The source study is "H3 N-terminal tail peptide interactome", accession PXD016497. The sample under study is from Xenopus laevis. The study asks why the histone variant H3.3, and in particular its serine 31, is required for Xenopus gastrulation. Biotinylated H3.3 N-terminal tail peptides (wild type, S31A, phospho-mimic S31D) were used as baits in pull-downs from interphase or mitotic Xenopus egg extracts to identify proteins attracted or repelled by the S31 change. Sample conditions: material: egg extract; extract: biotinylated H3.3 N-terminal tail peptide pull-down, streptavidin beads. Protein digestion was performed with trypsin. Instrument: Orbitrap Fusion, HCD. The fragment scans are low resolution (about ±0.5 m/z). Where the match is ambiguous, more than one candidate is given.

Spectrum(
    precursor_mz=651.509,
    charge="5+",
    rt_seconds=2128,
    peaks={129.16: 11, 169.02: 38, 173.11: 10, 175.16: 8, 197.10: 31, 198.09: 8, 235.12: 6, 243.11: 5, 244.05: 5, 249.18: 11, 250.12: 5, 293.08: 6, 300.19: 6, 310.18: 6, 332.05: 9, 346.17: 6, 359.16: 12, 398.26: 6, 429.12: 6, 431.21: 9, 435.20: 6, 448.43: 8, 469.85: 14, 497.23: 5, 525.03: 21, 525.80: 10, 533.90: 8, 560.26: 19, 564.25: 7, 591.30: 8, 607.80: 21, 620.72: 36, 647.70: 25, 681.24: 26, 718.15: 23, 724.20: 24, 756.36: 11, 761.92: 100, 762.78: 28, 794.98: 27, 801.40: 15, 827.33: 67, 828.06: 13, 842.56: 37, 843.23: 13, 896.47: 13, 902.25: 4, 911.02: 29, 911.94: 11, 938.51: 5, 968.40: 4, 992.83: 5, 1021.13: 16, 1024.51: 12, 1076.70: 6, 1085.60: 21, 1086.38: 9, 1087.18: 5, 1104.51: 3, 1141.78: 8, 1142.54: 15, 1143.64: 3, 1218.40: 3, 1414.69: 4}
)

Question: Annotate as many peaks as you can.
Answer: 175.16 = y1 | 431.21 = y4 | 560.26 = y5 | 801.40 = y7 | 938.51 = y8 | 469.85 = y8++ | 533.90 = y9++ | 842.56 = y15++ | 911.02 = y16++ | 992.83 = y17++ | 1021.13 = y18++ | 681.24 = y18+++ | 724.20 = y19+++ | 1141.78 = y20++ | 761.92 = y20+++ | 794.98 = y21+++ | 827.33 = y22+++ | 332.05 = b3 | 1076.70 = y19-H2O++ | 607.80 = y16+++ or b12++ | 1085.60 = y19++ or b21-H2O++

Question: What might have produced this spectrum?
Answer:
1. AIM(ox)SEAGVPVIEGYHGDDQSDQHLKEQAGR (prob. 0.99)

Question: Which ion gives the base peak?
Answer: You are looking at y20+++ at m/z 761.92, which corresponds to the last 20 residues (IEGYHGDDQSDQHLKEQAGR), charge 3+.